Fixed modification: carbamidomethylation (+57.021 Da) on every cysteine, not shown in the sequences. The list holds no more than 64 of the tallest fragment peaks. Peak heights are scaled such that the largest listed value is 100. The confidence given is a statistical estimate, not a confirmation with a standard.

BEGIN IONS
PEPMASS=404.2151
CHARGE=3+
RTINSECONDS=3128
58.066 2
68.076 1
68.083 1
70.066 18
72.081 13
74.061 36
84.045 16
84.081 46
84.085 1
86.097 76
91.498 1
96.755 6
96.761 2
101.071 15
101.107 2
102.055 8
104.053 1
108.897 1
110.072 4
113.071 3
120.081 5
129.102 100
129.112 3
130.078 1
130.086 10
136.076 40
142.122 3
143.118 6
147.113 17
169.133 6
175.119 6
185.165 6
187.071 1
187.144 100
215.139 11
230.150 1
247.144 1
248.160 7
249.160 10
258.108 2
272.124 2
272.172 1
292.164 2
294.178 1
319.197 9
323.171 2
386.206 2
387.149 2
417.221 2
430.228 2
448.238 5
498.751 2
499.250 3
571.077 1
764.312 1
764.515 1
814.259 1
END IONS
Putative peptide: TLYKDAAEATK
ID confidence: firm
Modified residues: none
Molecular formula: C53H87N13O19
Matched intensity: 80%
Bond coverage: 6 of 10
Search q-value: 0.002
Order taken from the database: T1-L2, K4-A7
Fragment assignments: 129.102 (y1-H2O) | 187.144 (a2) | 86.097 (L/I immonium) | 84.081 (K-NH3 immonium) | 136.076 (Y immonium) | 74.061 (y1²⁺) | 147.113 (y1) | 84.045 (E-H2O immonium) | 215.139 (b2) | 130.086 (y1-NH3) | 319.197 (y3) | 102.055 (E immonium) | 248.160 (y2) | 448.238 (y4) | 417.221 (y8²⁺) | 292.164 (internal YK) | 101.107 (K immonium) | 272.124 (internal AAE) | 258.108 (internal DAA) | 430.228 (y4-H2O) | 498.751 (y9²⁺) | 386.206 (internal KDAA) | 387.149 (internal DAAE) | 230.150 (y2-H2O) | 187.071 (internal DA)

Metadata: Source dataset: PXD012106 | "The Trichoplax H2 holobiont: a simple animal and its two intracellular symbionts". Derived from Trichoplax sp. H2. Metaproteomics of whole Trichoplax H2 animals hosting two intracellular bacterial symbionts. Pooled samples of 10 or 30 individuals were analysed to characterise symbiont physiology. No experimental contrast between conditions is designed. Sample conditions: material: whole animals. Proteins were digested with trypsin. The instrument in this experiment was Q Exactive; ions were fragmented by HCD.